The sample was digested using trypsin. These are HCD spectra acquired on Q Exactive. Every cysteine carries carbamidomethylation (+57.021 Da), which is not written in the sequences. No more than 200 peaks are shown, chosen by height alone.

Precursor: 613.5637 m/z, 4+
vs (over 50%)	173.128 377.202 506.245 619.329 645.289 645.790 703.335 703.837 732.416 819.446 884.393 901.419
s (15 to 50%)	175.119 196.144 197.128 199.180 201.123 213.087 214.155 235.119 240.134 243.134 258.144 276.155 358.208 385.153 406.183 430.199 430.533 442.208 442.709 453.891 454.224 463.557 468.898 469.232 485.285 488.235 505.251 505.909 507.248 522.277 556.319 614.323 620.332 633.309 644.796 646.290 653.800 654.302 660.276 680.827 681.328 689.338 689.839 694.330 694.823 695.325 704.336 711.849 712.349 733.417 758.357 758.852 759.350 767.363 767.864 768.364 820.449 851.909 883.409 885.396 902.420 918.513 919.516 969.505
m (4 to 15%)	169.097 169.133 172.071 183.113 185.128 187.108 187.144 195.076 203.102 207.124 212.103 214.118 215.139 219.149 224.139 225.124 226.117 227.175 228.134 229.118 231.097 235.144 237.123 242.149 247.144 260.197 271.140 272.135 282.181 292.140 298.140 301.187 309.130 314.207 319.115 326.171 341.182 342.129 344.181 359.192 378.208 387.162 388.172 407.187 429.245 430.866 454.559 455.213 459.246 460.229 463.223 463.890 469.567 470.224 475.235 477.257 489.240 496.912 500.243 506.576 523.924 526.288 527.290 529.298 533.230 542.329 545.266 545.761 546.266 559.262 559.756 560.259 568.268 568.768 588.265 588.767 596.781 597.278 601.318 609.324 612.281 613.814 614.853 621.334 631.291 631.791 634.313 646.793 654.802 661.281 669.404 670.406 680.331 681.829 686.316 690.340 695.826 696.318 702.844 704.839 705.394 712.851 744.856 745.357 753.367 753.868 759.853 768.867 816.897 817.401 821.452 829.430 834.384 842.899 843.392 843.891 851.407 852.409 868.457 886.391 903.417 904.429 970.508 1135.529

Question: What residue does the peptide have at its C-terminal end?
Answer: K (lysine).

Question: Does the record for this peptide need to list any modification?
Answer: No modifications to list.

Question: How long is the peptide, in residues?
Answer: 21 amino acid residues.

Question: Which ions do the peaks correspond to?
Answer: 169.097 = int VS-H2O; 172.071 = int GN; 173.128 = int SL-CO; 183.113 = int SL-H2O; 187.108 = int VS; 199.180 = int LI-CO; 201.123 = int SL; 203.102 = int ET-CO; 207.124 = int PH-CO; 213.087 = int DP; 214.118 = int NV; 214.155 = a2; 215.139 = int IE-CO; 224.139 = b2-H2O; 225.124 = b2-NH3; 227.175 = int LI; 228.134 = int VQ; 229.118 = int LD; 231.097 = int ET; 235.119 = int PH; 242.149 = b2; 243.134 = int IE; 258.144 = y2-H2O; 271.140 = int GNV; 272.135 = int DR; 276.155 = y2; 292.140 = int PHG; 309.130 = int HGN; 314.207 = int SLI; 326.171 = int IET-H2O; 344.181 = int IET; 359.192 = y3-H2O; 377.202 = y3; 378.208 = y3 iso1; 385.153 = b3-NH3; 387.162 = int DRD; 406.183 = int PHGN; 407.187 = int PHGN iso1; 442.208 = b7-H2O^2; 442.709 = b7-H2O^2 iso1; 488.235 = y4-H2O; 489.240 = y4-H2O iso1; 500.243 = int LDRD; 505.251 = int PHGNV; 506.245 = y4; 507.248 = y4 iso1; 559.262 = b9-H2O^2; 559.756 = b9-NH3^2; 560.259 = b9-NH3^2 iso1; 568.268 = b9^2; 568.768 = b9^2 iso1; 588.265 = b10-NH3^2; 588.767 = b10-NH3^2 iso1; 596.781 = b10^2; 597.278 = b10^2 iso1; 601.318 = y5-H2O; 619.329 = y5; 620.332 = y5 iso1; 621.334 = y5 iso2; 633.309 = int PHGNVQ; 634.313 = int PHGNVQ iso1; 644.796 = b11-H2O^2; 645.289 = b11-NH3^2; 645.790 = b11-NH3^2 iso1; 646.290 = b11-NH3^2 iso2; 646.793 = b11-NH3^2 iso3; 653.800 = b11^2; 654.302 = b11^2 iso1; 654.802 = b11^2 iso2; 694.330 = b12-H2O^2; 694.823 = b12-NH3^2; 695.325 = b12-NH3^2 iso1; 695.826 = b12-NH3^2 iso2; 703.335 = b12^2; 703.837 = b12^2 iso1; 704.336 = b12^2 iso2; 704.839 = b12^2 iso3; 732.416 = y6; 733.417 = y6 iso1; 758.357 = b13-H2O^2; 758.852 = b13-NH3^2; 759.350 = b13-NH3^2 iso1; 759.853 = b13-NH3^2 iso2; 767.363 = b13^2; 767.864 = b13^2 iso1; 768.364 = b13^2 iso2; 768.867 = b13^2 iso3; 816.897 = b14^2; 817.401 = b14^2 iso1; 819.446 = y7; 820.449 = y7 iso1; 821.452 = y7 iso2; 851.407 = b15-H2O^2; 851.909 = b15-H2O^2 iso1; 852.409 = b15-H2O^2 iso2; 883.409 = b7-H2O; 884.393 = b7-NH3; 885.396 = b7-NH3 iso1; 901.419 = b7; 902.420 = b7 iso1; 903.417 = b7 iso2; 918.513 = y8; 919.516 = y8 iso1; 1135.529 = b9

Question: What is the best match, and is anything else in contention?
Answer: QLCLDRDPHGNVQVSLIETEK - 99%

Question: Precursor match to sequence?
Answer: Theory gives m/z 613.5629; the error is then +1.4 ppm.

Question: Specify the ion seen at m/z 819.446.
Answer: Identity of m/z 819.446: y7 - the last 7 residues (SLIETEK), charge 1+.

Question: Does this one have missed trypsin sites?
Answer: 1 (after R6).